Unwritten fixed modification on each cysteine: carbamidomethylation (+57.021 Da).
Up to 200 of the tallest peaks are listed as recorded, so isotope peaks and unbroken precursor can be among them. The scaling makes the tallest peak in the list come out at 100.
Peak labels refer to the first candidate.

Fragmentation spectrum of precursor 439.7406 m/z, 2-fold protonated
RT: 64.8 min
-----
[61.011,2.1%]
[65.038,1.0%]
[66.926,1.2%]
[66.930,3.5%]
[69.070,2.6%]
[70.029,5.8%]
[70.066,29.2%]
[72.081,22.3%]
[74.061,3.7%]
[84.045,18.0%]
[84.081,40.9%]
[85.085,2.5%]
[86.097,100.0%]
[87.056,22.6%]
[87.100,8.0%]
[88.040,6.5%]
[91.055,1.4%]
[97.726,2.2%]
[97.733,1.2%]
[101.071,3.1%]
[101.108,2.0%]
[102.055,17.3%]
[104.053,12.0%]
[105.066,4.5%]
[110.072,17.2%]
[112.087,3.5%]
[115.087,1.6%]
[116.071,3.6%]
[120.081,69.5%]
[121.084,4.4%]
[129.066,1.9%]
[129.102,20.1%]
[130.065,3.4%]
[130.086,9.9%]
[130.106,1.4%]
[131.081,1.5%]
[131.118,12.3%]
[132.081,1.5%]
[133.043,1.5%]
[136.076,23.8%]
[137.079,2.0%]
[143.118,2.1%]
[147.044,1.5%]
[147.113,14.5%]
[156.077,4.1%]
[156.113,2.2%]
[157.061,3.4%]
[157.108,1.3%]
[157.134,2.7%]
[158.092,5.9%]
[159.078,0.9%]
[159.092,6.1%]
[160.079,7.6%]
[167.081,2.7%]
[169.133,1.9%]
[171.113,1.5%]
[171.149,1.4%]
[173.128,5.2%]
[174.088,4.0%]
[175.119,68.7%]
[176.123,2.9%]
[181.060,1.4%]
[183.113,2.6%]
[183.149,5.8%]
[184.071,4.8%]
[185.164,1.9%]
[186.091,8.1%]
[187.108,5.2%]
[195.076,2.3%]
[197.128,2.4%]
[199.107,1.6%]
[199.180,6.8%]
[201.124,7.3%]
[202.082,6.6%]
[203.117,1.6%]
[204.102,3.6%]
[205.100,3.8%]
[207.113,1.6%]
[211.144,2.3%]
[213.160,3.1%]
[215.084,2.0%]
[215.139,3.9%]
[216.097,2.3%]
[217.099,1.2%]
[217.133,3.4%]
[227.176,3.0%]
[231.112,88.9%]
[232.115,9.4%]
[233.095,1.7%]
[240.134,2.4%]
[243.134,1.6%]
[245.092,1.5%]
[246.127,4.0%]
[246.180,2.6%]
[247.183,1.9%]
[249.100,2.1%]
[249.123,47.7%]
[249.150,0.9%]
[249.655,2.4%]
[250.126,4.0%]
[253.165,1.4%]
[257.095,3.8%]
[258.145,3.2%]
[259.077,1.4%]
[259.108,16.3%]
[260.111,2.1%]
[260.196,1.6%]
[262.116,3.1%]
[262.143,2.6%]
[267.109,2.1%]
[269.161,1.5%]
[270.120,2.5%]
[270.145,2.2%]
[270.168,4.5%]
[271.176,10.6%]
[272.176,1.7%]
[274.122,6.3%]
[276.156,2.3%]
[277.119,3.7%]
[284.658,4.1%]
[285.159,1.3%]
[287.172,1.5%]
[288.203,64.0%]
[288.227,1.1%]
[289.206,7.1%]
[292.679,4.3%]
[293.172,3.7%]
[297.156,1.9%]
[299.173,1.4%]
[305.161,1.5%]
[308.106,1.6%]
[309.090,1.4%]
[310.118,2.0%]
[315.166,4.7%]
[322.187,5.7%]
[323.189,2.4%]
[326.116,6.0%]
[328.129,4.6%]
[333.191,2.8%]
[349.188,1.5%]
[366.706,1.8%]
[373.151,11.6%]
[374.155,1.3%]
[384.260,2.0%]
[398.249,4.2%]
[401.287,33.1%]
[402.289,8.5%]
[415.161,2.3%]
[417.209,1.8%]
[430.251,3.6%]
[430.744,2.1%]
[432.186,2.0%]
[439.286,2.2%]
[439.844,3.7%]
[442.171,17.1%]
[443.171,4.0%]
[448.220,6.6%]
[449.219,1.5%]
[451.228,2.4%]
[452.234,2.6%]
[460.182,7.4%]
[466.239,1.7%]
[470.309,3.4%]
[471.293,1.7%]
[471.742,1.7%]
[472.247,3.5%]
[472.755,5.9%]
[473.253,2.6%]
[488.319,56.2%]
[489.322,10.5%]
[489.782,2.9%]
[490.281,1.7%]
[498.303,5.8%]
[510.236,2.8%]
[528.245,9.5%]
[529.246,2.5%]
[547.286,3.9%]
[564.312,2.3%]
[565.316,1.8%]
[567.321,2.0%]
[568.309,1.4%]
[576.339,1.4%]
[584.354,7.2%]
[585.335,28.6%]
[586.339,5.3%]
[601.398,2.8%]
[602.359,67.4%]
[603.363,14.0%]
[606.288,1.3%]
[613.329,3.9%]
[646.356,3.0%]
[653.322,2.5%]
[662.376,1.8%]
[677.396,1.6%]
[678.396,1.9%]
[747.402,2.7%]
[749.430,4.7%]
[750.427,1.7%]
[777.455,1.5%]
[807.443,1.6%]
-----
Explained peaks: 175.12 y1 +R, 288.20 y2 +I, 401.29 y3 +L, 488.32 y4 +S, 602.36 y5 +N, 749.43 y6 +F, 277.12 b2 +EF, 157.11 y1-H2O, 158.09 y1-NH3, 271.18 y2-NH3, 384.26 y3-NH3, 470.31 y4-H2O, 471.29 y4-NH3, 584.35 y5-H2O, 585.34 y5-NH3, 292.68 y5-H2O++, 293.17 y5-NH3++, 366.71 y6-NH3++, 259.11 b2-H2O, 373.15 b3-H2O, 460.18 b4-H2O, 102.06 a1, 249.12 a2, 173.13 internal SL-CO, 174.09 internal NS-CO, 183.11 internal SL-H2O, 184.07 internal NS-H2O, 199.18 internal LI-CO, 201.12 internal SL, 202.08 internal NS, 227.18 internal LI, 297.16 internal NSL-H2O, 315.17 internal NSL, 84.05 imm. E-H2O, 86.10 imm. L/I, 87.06 imm. N, 112.09 imm. R-NH3, 120.08 imm. F, 87.10 imm. L/I iso1, 121.08 imm. F iso1, 176.12 y1 iso1, 250.13 a2 iso1, 260.11 b2-H2O iso1, 289.21 y2 iso1, 374.16 b3-H2O iso1, 402.29 y3 iso1, 489.32 y4 iso1, 586.34 y5-NH3 iso1, 603.36 y5 iso1, 750.43 y6 iso1
Matches:
1. EFNSLIR (prob. 99%)
Formula: C39H63N11O12
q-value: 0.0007
Source protein: Plasma membrane calcium-transporting ATPase 4 (Atp2b4, Q6Q477)
Residues: 727-733
Organism: Mus musculus
Measured neutral mass: 877.467 Da
Residues the ladder does not order: none

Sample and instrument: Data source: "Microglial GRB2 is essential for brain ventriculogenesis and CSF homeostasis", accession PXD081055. Source species: Mus musculus. The sample: material: whole brain; genotype: wild type (Grb2 fl/fl control). The protease here was trypsin. MS2 spectra: HCD, acquired on Q Exactive Plus.